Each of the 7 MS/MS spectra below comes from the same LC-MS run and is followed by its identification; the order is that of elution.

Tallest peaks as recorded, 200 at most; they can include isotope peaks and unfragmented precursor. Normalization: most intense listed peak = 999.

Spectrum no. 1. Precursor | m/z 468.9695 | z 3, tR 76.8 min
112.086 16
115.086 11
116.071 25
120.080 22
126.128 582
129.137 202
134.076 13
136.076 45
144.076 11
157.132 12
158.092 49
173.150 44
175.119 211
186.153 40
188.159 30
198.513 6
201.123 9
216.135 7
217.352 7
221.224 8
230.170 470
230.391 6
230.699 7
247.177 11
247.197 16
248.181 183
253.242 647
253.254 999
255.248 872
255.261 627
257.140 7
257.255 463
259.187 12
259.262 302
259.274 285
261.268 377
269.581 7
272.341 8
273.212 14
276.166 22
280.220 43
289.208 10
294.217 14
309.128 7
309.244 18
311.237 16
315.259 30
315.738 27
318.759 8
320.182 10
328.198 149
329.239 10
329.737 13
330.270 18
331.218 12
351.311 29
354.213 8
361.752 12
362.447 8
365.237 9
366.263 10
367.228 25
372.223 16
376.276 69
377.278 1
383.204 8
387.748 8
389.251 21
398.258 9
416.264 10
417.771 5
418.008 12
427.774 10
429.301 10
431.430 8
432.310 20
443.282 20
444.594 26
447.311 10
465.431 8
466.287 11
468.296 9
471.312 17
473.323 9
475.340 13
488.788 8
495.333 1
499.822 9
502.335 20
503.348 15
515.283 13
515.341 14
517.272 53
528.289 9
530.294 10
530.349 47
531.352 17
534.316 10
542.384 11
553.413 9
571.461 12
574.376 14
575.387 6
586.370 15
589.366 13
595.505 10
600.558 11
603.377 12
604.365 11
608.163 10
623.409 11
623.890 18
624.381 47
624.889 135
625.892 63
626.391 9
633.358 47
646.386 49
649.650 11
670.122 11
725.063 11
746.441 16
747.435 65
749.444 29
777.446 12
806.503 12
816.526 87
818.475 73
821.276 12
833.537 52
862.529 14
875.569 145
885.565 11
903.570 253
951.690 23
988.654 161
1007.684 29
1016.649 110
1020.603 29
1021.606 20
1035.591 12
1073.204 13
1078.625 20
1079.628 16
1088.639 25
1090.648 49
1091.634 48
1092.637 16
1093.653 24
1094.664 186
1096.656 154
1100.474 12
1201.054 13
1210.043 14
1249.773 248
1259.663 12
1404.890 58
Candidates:
1) (tmt)-K(tmt)ATGSLLTR - 0.90
Elemental formula: C56[13C]8H115N15[15N]2O17
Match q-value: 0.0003
Protein match: V-type proton ATPase subunit C (MGAL_10B043663, A0A8B6F4X5)
Residues: 180-188
Species: Mytilus galloprovincialis
Annotated peaks: reporter ion (126.13) | whole tag (230.17) | b5 (903.57) | y1 (175.12) | reporter ion (129.14) | a6 (988.65) | a5 (875.57) | b6 (1016.65) | y8 (818.48) | y7 (747.44) | precursor (1404.89) | y6 (646.39) | y1-NH3 (158.09) | y2 (276.17) | y3 (389.25) | y4 (502.34) | b5-H2O^2 (443.28) | y3-NH3 (372.22) | imm. R-NH3 (112.09) | b1^2 (294.22) | y5 (589.37) | b2^2 (329.74) | b6-H2O^2 (499.82) | y6^3 (216.14)

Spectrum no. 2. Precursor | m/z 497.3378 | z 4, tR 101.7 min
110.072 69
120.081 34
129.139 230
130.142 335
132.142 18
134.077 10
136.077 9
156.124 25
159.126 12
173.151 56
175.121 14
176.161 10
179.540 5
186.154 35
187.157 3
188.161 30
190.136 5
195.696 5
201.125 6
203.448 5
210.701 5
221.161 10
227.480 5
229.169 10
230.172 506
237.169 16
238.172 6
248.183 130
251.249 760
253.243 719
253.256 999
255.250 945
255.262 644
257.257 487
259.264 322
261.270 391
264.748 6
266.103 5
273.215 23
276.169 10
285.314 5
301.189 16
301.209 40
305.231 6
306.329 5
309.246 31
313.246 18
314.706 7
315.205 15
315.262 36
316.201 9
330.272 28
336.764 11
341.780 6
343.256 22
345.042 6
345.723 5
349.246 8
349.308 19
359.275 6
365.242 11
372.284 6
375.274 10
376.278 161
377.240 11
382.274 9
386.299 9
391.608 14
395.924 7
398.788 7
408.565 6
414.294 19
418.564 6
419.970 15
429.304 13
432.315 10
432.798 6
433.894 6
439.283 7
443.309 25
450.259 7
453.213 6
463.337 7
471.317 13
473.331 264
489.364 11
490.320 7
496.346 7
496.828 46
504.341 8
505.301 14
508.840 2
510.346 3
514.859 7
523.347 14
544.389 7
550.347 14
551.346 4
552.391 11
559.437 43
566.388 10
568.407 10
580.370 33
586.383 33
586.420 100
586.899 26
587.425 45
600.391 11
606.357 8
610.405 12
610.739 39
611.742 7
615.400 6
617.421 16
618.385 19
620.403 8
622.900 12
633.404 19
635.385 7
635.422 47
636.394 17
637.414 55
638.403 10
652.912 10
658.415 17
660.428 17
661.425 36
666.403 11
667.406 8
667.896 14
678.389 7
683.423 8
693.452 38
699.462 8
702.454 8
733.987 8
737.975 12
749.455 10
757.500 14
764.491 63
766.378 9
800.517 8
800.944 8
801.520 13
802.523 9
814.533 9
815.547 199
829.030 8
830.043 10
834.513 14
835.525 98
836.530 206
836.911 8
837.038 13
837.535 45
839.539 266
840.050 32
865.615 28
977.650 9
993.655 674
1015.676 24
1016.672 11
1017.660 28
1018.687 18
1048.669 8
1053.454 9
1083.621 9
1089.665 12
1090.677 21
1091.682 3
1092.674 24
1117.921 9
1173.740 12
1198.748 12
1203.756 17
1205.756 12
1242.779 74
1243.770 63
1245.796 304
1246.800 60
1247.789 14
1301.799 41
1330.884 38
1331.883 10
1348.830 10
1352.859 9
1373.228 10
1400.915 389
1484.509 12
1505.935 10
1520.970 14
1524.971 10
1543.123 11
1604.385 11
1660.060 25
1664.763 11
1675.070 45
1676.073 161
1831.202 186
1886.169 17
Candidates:
1) (tmt)-K(tmt)IDK(tmt)LDLPK(tmt) - 0.90
Elemental formula: C81[13C]16H168N16[15N]4O22
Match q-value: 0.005
Protein match: VWFD domain-containing protein (MGAL_10B075027, A0A8B6DL53)
Residues: 1004-1012
Species: Mytilus galloprovincialis
Annotated peaks: whole tag (230.17) | b6 (1400.92) | reporter ion (130.14) | y2 (473.33) | reporter ion (129.14) | b3 (815.55) | y1 (376.28) | y3 (586.42) | y3 iso1 (587.43) | a1 (559.44) | y6^2 (586.38) | b4^2 (586.90) | y2^2 (237.17) | b4^3 (391.61) | b7^2 (757.50) | b5^3 (429.30) | y3-H2O (568.41) | y5 (814.53) | y4-H2O (683.42)

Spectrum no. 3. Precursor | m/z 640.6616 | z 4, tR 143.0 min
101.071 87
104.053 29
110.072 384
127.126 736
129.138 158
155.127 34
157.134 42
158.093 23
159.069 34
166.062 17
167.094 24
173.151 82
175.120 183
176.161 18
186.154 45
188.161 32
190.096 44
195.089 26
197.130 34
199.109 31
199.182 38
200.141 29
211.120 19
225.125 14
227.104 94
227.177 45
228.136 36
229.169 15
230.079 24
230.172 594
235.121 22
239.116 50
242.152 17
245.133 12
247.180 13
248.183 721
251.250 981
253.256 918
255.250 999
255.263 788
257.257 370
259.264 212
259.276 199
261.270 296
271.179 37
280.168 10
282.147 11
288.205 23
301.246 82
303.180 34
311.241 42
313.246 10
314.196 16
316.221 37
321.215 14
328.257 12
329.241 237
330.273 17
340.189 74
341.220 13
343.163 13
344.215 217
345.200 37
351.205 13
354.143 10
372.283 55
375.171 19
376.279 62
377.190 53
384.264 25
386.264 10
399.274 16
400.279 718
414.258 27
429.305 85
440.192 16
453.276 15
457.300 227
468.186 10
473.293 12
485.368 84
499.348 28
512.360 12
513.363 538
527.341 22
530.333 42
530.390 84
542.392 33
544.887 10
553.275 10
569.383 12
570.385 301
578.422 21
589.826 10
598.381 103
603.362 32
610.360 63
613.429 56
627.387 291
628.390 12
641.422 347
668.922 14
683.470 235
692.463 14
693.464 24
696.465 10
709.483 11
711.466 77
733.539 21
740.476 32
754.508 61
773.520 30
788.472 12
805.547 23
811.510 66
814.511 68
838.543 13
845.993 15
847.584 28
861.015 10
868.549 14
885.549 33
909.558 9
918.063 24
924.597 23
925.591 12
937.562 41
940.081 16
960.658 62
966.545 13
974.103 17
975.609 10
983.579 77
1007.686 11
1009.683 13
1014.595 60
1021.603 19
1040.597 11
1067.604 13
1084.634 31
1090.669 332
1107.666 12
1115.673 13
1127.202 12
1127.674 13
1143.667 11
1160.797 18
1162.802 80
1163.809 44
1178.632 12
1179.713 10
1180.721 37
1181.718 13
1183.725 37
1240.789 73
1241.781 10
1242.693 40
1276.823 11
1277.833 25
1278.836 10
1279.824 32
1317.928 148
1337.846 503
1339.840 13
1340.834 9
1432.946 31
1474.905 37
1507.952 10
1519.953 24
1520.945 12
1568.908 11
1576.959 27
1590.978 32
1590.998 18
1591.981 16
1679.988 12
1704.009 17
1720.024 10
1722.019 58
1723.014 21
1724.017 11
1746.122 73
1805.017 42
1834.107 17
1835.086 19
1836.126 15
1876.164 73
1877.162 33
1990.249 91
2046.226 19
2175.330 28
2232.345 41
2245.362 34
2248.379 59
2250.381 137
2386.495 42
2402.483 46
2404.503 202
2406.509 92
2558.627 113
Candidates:
1) (tmt)-NLLLMAEIDK(tmt)LNK(tmt)K(tmt) - 0.90
Elemental formula: C105[13C]16H211N23[15N]4O29S
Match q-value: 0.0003
Protein match: VWFD domain-containing protein (MGAL_10B075027, A0A8B6DL53)
Residues: 495-508
Species: Mytilus galloprovincialis
Annotated peaks: reporter ion (127.13) | whole tag (230.17) | b3 (570.39) | b4 (683.47) | b2 (457.30) | b1 (344.22) | reporter ion (129.14) | y5 (1317.93) | y11 (1990.25) | a2 (429.31) | y9 (1746.12) | b5 (814.51) | y1 (376.28) | b7 (1014.60) | b9 (1242.69) | a1 (316.22) | b6 (885.55) | a3 (542.39) | y6 (1432.95) | y7^2 (773.52) | imm. M (104.05) | y3 (847.58) | y2 (733.54) | b8 (1127.67)

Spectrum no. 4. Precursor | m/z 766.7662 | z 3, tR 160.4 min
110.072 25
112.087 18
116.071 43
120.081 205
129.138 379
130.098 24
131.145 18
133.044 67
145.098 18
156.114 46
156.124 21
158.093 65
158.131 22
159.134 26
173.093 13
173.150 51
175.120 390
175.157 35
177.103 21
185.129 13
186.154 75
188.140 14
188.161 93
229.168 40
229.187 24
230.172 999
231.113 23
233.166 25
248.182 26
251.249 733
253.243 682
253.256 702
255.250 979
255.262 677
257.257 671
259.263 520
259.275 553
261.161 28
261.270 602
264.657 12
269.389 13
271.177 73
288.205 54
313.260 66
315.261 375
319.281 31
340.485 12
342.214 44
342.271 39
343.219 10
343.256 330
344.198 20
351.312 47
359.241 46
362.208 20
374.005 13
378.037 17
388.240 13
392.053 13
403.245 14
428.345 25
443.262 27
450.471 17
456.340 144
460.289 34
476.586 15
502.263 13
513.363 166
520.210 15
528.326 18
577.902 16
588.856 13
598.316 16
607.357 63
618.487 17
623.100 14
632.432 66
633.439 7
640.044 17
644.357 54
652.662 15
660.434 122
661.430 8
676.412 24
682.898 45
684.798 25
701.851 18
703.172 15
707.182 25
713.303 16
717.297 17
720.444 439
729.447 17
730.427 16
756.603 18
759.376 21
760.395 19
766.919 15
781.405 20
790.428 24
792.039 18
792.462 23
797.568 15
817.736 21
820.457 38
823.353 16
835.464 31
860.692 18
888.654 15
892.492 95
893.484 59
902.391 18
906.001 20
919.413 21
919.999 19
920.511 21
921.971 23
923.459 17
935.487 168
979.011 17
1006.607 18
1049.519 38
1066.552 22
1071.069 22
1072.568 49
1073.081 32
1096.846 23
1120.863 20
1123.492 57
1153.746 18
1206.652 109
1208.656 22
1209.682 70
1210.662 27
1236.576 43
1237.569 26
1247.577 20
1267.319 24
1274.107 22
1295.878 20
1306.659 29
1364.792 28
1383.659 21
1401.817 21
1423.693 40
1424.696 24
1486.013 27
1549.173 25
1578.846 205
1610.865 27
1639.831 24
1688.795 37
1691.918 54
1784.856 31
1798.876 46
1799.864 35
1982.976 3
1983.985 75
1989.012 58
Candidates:
1) (tmt)-ILGFC(cam)DNK(tmt)GDLFTALR - 0.99
Elemental formula: C98[13C]8H170N24[15N]2O28S
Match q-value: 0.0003
Protein match: Saposin (MGAL_10B011361, A0A8B6D0W8)
Residues: 234-249
Species: Mytilus galloprovincialis
Annotated peaks: whole tag (230.17) | y6 (720.44) | y1 (175.12) | reporter ion (129.14) | a1 (315.26) | b1 (343.26) | b10 (1578.85) | imm. F (120.08) | b6 (935.49) | b3 (513.36) | b2 (456.34) | b4 (660.43) | y8 (892.49) | y2-NH3 (271.18) | imm. C(cam) (133.04) | a4 (632.43) | y1-NH3 (158.09) | y5 (607.36) | y2 (288.21) | int(DNK(tmt)G) (644.36) | b11 (1691.92) | y3 (359.24) | y3-NH3 (342.21) | b7 (1049.52) | b5 (820.46) | y4 (460.29) | y7 (835.46) | y4-NH3 (443.26) | a2 (428.35) | a5 (792.46) | y14^2 (921.97) | int(LFT-H2O) (344.20) | int(LFT) (362.21) | b10-NH3^2 (781.41) | b12^2 (920.00) | reporter ion (131.15) | imm. R-NH3 (112.09) | y3-NH3 iso1 (343.22) | a4 iso1 (633.44)

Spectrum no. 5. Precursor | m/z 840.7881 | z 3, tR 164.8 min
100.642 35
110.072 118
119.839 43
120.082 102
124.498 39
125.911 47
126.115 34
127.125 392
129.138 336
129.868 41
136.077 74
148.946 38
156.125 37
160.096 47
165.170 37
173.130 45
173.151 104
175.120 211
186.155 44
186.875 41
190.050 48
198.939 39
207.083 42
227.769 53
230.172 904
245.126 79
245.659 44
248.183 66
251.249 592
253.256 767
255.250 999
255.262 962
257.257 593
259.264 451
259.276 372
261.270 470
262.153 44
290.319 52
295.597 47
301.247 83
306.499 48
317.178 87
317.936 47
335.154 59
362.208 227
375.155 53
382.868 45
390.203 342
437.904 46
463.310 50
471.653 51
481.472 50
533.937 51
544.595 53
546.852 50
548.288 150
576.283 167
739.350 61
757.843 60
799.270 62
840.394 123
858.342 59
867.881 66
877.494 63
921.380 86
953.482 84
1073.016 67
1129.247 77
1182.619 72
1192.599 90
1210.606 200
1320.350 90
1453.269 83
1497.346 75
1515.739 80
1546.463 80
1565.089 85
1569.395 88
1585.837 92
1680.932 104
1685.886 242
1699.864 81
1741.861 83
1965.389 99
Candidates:
1) (tmt)-C(cam)WYTLK(tmt)SASEIFNSISR - 0.99
Elemental formula: C108[13C]8H180N26[15N]2O32S
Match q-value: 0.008
Protein match: Uncharacterized protein (MGAL_10B060635, A0A8B6GB76)
Residues: 374-390
Species: Mytilus galloprovincialis
Annotated peaks: whole tag (230.17) | reporter ion (127.13) | b1 (390.20) | reporter ion (129.14) | a1 (362.21) | y1 (175.12) | y11 (1210.61) | b2 (576.28) | a2 (548.29) | imm. F (120.08) | y11-H2O (1192.60) | b5 (953.48) | y2-NH3 (245.13) | imm. Y (136.08) | b3 (739.35) | y2 (262.15)

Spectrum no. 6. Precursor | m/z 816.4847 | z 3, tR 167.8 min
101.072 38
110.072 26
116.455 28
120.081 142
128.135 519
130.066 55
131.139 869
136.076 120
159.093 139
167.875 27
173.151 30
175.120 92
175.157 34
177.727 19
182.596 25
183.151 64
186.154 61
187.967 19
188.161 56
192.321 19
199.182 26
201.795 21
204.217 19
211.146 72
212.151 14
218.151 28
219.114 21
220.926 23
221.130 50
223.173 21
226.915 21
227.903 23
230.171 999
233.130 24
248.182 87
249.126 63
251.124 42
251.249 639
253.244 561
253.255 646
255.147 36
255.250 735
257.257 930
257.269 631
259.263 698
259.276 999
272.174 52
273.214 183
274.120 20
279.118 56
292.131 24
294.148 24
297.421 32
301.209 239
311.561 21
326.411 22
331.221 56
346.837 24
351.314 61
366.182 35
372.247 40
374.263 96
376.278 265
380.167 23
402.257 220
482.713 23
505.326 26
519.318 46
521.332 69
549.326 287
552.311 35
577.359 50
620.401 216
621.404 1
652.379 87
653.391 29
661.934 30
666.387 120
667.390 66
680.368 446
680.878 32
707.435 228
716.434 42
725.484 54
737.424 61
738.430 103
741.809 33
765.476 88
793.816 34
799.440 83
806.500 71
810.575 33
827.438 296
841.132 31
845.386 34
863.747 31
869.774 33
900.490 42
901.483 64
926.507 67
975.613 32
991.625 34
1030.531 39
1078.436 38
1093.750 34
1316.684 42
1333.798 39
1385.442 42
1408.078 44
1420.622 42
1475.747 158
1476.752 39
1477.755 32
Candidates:
1) (tmt)-TFVRPSWQQLPLLFEK(tmt) - 0.90
Elemental formula: C112[13C]8H185N25[15N]2O27
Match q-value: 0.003
Protein match: Alpha-1,4-N-acetylglucosaminyltransferase (MGAL_10B079203, A0A8B6DR14)
Residues: 354-369
Species: Mytilus galloprovincialis
Annotated peaks: whole tag (230.17) | reporter ion (131.14) | reporter ion (128.14) | b9^2 (680.37) | y1 (376.28) | imm. F (120.08) | imm. W (159.09) | y4 (765.48) | y3 (652.38) | b1 (331.22) | b3 (577.36) | b4-NH3 (716.43) | imm. Q (101.07) | b7^2 (552.31) | y6 (975.61) | y2 (505.33)
Likely co-fragmented peptide: (tmt)-ATFMFVSPFK(tmt) (2+, m/z 816.97): b2 (402.26) | b3 (549.33) | y3 (620.40) | y4 (707.44) | y5 (806.50) | b5 (827.44) | b6 (926.51)

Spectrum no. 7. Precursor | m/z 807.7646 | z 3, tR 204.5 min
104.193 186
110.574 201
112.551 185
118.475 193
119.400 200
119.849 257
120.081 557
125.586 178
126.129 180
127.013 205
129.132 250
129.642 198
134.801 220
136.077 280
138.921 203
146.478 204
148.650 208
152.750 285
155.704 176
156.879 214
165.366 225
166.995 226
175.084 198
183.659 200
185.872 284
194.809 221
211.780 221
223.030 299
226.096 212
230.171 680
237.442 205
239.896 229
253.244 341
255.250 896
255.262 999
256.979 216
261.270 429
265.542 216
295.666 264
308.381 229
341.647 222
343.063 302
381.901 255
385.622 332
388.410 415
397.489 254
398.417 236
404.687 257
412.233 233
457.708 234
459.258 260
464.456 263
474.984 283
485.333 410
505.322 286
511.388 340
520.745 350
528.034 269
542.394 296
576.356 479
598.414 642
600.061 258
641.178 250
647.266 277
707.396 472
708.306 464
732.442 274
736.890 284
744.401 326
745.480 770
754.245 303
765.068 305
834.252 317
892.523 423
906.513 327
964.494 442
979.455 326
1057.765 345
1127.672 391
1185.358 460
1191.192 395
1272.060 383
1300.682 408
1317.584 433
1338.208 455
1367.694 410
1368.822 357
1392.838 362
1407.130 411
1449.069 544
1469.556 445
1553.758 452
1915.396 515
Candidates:
1) (tmt)-ALALFM(ox)M(ox)EFSQAIMAEK(tmt) - 0.90
Elemental formula: C103[13C]8H179N21[15N]2O30S3
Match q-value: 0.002
Protein match: Uncharacterized protein (MGAL_10B055462, A0A8B6GZE3)
Residues: 242-258
Species: Mytilus galloprovincialis
Annotated peaks: b5 (745.48) | whole tag (230.17) | b4 (598.41) | imm. F (120.08) | y3 (576.36) | y4 (707.40) | b6 (892.52) | b3 (485.33) | y2 (505.32) | reporter ion (129.13) | reporter ion (126.13)

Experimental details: The sample material stems from Mytilus galloprovincialis. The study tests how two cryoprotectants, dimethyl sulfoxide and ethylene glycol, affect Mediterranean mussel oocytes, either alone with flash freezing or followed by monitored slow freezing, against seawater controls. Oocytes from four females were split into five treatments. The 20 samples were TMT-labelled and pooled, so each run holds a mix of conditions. Experimental condition: material: oocytes; multiplexed conditions: seawater control, DMSO 1.5 M, ethylene glycol 1.5 M, each cryoprotectant with flash freezing or monitored slow freezing; fraction: 8. enzyme=trypsin. The peptides were measured on LTQ Orbitrap Elite.